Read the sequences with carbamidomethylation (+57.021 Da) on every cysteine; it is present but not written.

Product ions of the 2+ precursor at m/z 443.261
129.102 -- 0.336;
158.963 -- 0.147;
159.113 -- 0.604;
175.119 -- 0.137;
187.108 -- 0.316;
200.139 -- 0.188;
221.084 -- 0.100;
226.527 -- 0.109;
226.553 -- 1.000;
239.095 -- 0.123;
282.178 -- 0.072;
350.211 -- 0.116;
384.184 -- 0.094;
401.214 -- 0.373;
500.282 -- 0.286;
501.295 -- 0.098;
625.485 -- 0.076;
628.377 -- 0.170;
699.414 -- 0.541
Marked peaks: 175.119 is y1 +R, 401.214 is y3 +PE, 500.282 is y4 +V, 628.377 is y5 +K, 699.414 is y6 +A, 350.211 is y6^2, 187.108 is b2 +SV, 384.184 is y3-NH3, 159.113 is a2, 200.139 is int AK
Rank 1: SVAKVPER
Conf.: near certain, 99%
PTMs: none
Intensity explained: 58%
Neutral mass: 884.507 Da

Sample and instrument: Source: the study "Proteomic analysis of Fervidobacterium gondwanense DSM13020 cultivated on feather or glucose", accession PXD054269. The sample is from Fervidobacterium gondwanense DSM 13020. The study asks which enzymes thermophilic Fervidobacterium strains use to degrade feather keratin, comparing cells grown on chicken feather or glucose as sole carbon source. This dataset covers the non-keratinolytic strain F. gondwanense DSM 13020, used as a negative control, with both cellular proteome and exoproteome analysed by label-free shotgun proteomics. Sample details: strain: DSM 13020; genome: CP126501. Digestion of the proteins employed trypsin. Source instrument: Orbitrap Exploris 480.